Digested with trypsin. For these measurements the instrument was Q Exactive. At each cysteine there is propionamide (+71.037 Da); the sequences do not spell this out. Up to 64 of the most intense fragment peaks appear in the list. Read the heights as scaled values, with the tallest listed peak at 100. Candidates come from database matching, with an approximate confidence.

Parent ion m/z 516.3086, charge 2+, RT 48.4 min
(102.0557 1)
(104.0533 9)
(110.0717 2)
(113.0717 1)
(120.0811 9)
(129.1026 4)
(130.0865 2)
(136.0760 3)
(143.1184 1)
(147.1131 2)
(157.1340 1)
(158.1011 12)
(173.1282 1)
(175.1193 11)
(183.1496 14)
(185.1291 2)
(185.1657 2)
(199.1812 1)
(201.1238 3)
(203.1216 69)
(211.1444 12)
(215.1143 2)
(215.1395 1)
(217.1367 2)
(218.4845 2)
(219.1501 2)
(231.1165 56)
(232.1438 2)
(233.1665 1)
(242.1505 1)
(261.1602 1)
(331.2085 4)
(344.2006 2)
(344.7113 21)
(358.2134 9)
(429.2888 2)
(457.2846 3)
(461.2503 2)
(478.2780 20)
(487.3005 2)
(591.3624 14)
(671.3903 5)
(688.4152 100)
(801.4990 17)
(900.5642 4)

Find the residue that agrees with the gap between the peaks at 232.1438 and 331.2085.
The separation is 99.0647, consistent with valine (V) at residue mass 99.0684.

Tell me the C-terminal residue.
Arginine, symbol R.

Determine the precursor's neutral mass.
That works out to 1030.603 Da: (m/z − 1.00728) × 2.

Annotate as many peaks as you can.
mz,ion
175.1193,y_1
232.1438,y_2
331.2085,y_3
478.2780,y_4
591.3624,y_5
688.4152,y_6
344.7113,y_6(2+)
801.4990,y_7
900.5642,y_8
231.1165,b_2
344.2006,b_3
215.1143,y_2-17
461.2503,y_4-17
671.3903,y_6-17
203.1216,a_2
183.1496,int IP-28
211.1444,int IP
233.1665,int LF-28
261.1602,int LF
358.2134,int PLF
457.2846,int PLFV
104.0533,immonium M
120.0811,immonium F

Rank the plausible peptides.
MVIPLFVGR
Posterior probability: 0.99
Close rivals: none

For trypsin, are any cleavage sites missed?
None were missed.

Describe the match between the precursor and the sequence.
Error in ppm: +2.8 (calculated m/z 516.3072).

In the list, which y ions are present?
y1, y2, y3, y4, y5, y6, y7 and y8.